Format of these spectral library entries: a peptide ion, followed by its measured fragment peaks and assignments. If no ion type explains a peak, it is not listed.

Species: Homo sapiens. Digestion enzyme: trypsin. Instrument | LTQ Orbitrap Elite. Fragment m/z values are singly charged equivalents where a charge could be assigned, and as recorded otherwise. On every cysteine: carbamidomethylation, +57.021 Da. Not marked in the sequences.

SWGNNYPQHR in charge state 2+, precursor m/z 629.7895
* 110.071: 2 imm H
* 136.076: 5 imm Y
* 159.093: 6 imm W
* 172.073: 3 internal GN
* 175.119: 16 y1
* 246.124: 45 a2
* 274.119: 26 b2
* 286.117: 3 internal GNN
* 312.179: 9 y2
* 358.151: 2 internal WGN
* 440.242: 4 y3
* 449.179: 2 internal GNNY
* 520.264: 4 y4-NH3
* 537.289: 82 y4
* 542.204: 5 b5-NH3
* 559.230: 2 b5
* 586.274: 7 y9^2
* 700.355: 21 y5
* 704.280: 1 b6-H2O
* 722.294: 4 b6
* 797.380: 2 y6-NH3
* 814.397: 18 y6
* 928.442: 16 y7
* 968.429: 9 y8-NH3
* 985.461: 100 y8
* 1154.524: 9 y9-NH3
ID confidence: 99%